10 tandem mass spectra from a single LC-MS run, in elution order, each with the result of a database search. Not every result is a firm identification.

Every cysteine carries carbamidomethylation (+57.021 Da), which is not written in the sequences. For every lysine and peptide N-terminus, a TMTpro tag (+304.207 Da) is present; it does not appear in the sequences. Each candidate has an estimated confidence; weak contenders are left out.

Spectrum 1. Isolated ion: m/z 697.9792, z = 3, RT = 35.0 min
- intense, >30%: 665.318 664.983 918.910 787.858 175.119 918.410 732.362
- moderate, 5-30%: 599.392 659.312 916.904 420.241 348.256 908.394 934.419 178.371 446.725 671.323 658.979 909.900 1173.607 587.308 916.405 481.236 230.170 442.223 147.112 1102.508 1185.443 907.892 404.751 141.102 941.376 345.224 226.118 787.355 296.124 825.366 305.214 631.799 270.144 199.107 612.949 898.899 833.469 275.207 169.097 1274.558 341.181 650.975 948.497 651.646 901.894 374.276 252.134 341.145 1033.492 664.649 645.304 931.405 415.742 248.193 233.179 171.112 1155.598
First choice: DSGRGDS(+79.97)VSDNGSEAVR (99%)
Chemical formula: C72[13C]7H132N25[15N]2O37P
Measured neutral mass: 2090.916 Da
Identified fragments:
175.119  y1
305.214  cleaved tag
345.224  y3
420.241  b1
446.725  b6(2+)
481.236  b7-98(2+)
631.799  b10-98(2+)
665.318  precursor-98(3+)
732.362  y7
787.858  y16-98(2+)
825.366  b14-98(2+)
916.405  y9-18
934.419  y9
1033.492  y10
1102.508  y11-98
1274.558  y13-98

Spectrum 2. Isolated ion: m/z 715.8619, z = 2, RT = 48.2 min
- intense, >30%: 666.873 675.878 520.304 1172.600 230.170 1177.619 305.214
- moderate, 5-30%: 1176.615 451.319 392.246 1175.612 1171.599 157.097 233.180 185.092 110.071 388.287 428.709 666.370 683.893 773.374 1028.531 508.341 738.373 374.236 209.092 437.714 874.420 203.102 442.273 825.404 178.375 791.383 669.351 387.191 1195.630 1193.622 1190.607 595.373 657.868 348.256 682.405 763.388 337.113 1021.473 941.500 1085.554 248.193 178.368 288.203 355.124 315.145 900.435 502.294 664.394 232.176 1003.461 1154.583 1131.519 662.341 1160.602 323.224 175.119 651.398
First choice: SGGYS(+79.97)SGK (95%)
Chemical formula: C46[13C]14H98N11[15N]4O22P
Measured neutral mass: 1429.709 Da
Identified fragments:
305.214  cleaved tag
392.246  b1
451.319  y1
508.341  y2
595.373  y3
664.394  y4-98
666.873  precursor-98(2+)
669.351  b4
738.373  b5-98
825.404  b6-98
941.500  y7-98
1021.473  y7-18

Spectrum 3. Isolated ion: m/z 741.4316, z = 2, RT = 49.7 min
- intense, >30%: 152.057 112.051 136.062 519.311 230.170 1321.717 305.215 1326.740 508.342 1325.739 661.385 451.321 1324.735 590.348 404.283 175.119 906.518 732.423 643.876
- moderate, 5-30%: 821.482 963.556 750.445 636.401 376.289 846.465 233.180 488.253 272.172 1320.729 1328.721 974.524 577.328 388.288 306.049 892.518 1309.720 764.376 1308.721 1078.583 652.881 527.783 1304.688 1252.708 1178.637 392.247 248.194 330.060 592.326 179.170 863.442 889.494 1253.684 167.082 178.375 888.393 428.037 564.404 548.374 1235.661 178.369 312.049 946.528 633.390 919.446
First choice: VDAAANQGK (99%)
Chemical formula: C51[13C]14H110N14[15N]4O20
Measured neutral mass: 1480.849 Da
Identified fragments:
305.215  cleaved tag
376.289  a1
404.283  b1
451.321  y1
508.342  y2
519.311  b2
590.348  b3
633.390  a4
636.401  y3
661.385  b4
732.423  b5
750.445  y4
821.482  y5
846.465  b6
892.518  y6
946.528  y7-17
963.556  y7
974.524  b7
1078.583  y8

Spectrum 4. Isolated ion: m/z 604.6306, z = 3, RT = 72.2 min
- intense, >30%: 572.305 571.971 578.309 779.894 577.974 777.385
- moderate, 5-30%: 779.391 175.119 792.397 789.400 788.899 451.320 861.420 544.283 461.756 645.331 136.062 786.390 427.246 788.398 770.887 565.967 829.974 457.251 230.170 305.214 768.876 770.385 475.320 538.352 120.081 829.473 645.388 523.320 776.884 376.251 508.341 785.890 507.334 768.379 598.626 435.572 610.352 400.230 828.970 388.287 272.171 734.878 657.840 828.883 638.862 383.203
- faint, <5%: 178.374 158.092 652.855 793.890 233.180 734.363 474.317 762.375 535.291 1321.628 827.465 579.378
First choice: AFSSRS(+79.97)FTSGPGAR (98%)
Chemical formula: C69[13C]7H120N21[15N]2O26P
Measured neutral mass: 1810.870 Da
Identified fragments:
120.081  immonium F
158.092  y1-17
175.119  y1
305.214  cleaved tag
376.251  b1
383.203  y4-17
400.230  y4
427.246  b5(2+)
457.251  y5
461.756  b6-98(2+)
523.320  b2
535.291  b7-98(2+)
544.283  y6
571.971  precursor-98(3+)
572.305  precursor-98(3+) iso1
598.626  precursor-18(3+)
610.352  b3
645.331  y7
657.840  b10-98(2+)
734.878  b12-98(2+)
792.397  y8
861.420  y9-98

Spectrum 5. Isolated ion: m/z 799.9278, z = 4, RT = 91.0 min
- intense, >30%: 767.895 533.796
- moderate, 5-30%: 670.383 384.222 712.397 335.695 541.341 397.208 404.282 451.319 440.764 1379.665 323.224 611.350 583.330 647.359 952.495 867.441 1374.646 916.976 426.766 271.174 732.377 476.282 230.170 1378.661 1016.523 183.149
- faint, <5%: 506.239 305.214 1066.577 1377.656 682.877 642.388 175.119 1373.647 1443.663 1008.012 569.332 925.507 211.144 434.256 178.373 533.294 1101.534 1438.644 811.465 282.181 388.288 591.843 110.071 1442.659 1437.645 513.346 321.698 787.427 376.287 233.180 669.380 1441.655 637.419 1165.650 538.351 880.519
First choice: T(+79.97)PMKS(+79.97)SKADLQGSASPSK (30%); T(+79.97)PMKSS(+79.97)KADLQGSASPSK (25%); TPMKS(+79.97)S(+79.97)KADLQGSASPSK (20%); TPMKSSKADLQGS(+79.97)AS(+79.97)PSK (5%)
The fragments leave the site open.
Measured neutral mass: 3195.682 Da
Identified fragments under the best match:
305.214  cleaved tag
440.764  y6(2+)
451.319  y1
533.294  y8(2+)
538.351  y2
647.359  y10(2+)
682.877  y11(2+)
880.519  y6
916.976  b7(2+)
952.495  b8(2+)
1066.577  b10(2+)

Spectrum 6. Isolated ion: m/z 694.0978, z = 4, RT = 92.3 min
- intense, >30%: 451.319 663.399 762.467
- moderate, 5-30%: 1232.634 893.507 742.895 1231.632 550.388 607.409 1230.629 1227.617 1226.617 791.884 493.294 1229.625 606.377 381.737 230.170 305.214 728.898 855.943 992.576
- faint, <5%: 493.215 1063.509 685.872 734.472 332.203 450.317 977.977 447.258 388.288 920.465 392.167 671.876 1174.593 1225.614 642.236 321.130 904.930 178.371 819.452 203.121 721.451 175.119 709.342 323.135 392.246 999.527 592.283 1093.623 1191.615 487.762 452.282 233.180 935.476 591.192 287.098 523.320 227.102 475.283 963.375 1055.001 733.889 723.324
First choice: STIGVMVTAS(+79.97)HNPEEDNGVK (95%)
Chemical formula: C102[13C]14H192N27[15N]4O42PS
Measured neutral mass: 2772.362 Da
Identified fragments:
227.102  internal-PE
287.098  internal-DNG
305.214  cleaved tag
392.246  b1
451.319  y1
475.283  b2-18
493.294  b2
550.388  y2
606.377  b3
607.409  y3
642.236  internal-PEEDNG
663.399  b4
685.872  b11-98(2+)
721.451  y4
734.472  a5
742.895  b12-98(2+)
762.467  b5
791.884  b12(2+)
819.452  y5-17
855.943  b14-98(2+)
893.507  b6
904.930  b14(2+)
920.465  b15-98(2+)
977.977  b16-98(2+)
992.576  b7
1063.509  b18-98(2+)
1093.623  b8
1174.593  y8-17
1191.615  y8

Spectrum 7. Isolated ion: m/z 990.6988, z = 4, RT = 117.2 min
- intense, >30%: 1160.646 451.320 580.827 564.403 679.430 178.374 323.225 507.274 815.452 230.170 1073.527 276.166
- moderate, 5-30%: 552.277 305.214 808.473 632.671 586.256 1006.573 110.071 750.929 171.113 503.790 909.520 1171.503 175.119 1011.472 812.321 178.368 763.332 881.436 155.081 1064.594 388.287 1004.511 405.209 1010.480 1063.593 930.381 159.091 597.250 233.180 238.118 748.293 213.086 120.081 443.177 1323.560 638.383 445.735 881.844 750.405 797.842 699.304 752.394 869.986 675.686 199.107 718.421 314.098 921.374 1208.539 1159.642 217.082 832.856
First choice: SDSRAS(+79.97)NS(+79.97)PEQSSCLEGLDSEVPGPTEDLK (90%); SDS(+79.97)RASNS(+79.97)PEQSSCLEGLDSEVPGPTEDLK (5%)
The fragments leave the site open.
Chemical formula: C144[13C]14H259N39[15N]4O68P2S
Measured neutral mass: 3958.766 Da
Identified fragments under the best match:
155.081  internal-PG
171.113  internal-GL
199.107  internal-PT
217.082  internal-SE
305.214  cleaved tag
443.177  internal-PTED
445.735  b6-98(2+)
451.320  y1
503.790  y6(2+)
507.274  b2
564.403  y2
580.827  y8(2+)
586.256  b8-98(2+)
597.250  internal-PGPTED
679.430  y3
699.304  b10-98(2+)
748.293  b10(2+)
750.405  b4
763.332  b11-98(2+)
808.473  y4
812.321  b11(2+)
909.520  y5
930.381  b14-98(2+)
1004.511  b7-98
1006.573  y6
1063.593  y7
1064.594  y7 iso1
1073.527  y17-17(2+)
1160.646  y8
1171.503  b8-98

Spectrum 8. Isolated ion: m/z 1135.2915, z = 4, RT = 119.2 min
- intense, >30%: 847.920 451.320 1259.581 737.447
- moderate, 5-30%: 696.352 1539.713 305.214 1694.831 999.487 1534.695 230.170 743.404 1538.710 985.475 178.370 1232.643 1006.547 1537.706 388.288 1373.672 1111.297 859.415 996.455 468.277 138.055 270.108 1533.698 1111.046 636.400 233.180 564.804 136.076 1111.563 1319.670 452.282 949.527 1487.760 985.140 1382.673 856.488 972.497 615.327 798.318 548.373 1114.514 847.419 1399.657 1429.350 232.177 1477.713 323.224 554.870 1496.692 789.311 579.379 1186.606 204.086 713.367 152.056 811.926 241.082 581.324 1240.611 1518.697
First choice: FEDYLREPAPGDPGCGPEELRPPS(+79.97)PASPEGPDTGQK (85%); FEDYLREPAPGDPGCGPEELRPPSPAS(+79.97)PEGPDTGQK (5%)
The fragments leave the site open.
Chemical formula: C182[13C]14H300N47[15N]4O68PS
Measured neutral mass: 4537.137 Da
Identified fragments under the best match:
136.076  immonium Y
270.108  internal-PGD
305.214  cleaved tag
451.320  y1
452.282  b1
564.804  b6(2+)
579.379  y2
581.324  b2
636.400  y3
696.352  b3
713.367  b9(2+)
737.447  y4
847.920  b12(2+)
859.415  b4
949.527  y6
972.497  b5
996.455  b15-17(2+)
1006.547  y7
1111.563  b6-17
1232.643  y9
1240.611  b7-17
1319.670  y10
1373.672  y11-17
1487.760  y12
1694.831  b12

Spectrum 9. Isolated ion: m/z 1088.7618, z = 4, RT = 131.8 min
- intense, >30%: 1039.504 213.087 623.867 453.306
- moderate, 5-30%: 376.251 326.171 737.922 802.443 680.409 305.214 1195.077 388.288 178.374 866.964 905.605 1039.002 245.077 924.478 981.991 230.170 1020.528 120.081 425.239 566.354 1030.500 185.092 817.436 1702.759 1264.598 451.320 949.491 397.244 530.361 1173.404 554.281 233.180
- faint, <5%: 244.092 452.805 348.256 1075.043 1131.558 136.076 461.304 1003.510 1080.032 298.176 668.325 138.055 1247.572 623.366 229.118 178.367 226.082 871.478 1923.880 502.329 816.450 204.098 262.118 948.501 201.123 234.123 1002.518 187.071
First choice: APKPEDIDEEDDDVPDLVENFDEAS(+79.97)KNEAN (90%)
Chemical formula: C164[13C]21H287N38[15N]6O73P
Measured neutral mass: 4351.018 Da
Identified fragments:
120.081  immonium F
185.092  internal-PD-28
187.071  y2-17
201.123  internal-DI-28
204.098  y2
213.087  internal-PD
226.082  internal-EN-18
229.118  internal-DI
234.123  internal-NF-28
244.092  internal-EN
245.077  internal-ED
262.118  internal-NF
305.214  cleaved tag
326.171  internal-PDL
348.256  a1
376.251  b1
425.239  internal-VPDL
453.306  b3(2+)
530.361  internal-PK
554.281  internal-PDLVE
566.354  b5(2+)
623.867  b6(2+)
668.325  internal-PDLVEN
680.409  b7(2+)
737.922  b8(2+)
802.443  b9(2+)
866.964  b10(2+)
871.478  internal-PKPED
905.605  b3
924.478  b11(2+)
948.501  y6-98
981.991  b12(2+)
1030.500  b13-18(2+)
1039.504  b13(2+)
1080.032  b14-18(2+)
1195.077  b16(2+)

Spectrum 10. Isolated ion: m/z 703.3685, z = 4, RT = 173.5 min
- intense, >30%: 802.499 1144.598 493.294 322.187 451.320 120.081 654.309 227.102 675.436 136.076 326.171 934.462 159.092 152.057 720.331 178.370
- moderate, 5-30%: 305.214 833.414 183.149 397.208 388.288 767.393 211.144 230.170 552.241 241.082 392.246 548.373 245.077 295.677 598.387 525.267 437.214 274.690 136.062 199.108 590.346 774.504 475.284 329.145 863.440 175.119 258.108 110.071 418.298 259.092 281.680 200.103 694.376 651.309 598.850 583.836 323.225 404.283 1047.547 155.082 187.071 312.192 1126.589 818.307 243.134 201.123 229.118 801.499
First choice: STPLVPEVAQEIPLTLS(+79.97)VDDFR (99%)
Chemical formula: C117[13C]7H202N27[15N]2O42P
Measured neutral mass: 2809.445 Da
Identified fragments:
120.081  immonium F
175.119  y1
305.214  cleaved tag
312.192  internal-TPL
322.187  y2
326.171  internal-VPE
329.145  internal-AQE
392.246  b1
397.208  internal-PEVA
437.214  y3
475.284  b2-18
493.294  b2
525.267  internal-PEVAQ
552.241  y4
590.346  b3
651.309  y5
654.309  internal-PEVAQE
720.331  y6-98
774.504  a5
802.499  b5
818.307  y6
833.414  y7-98
934.462  y8-98
1047.547  y9-98
1144.598  y10-98

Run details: The sample was sourced from Mus musculus. Sample conditions: material: pancreas tissue; extract: phosphopeptide enrichment (Fe-NTA). The sample was digested using trypsin. Note that the data were acquired on Orbitrap Fusion Lumos with HCD fragmentation.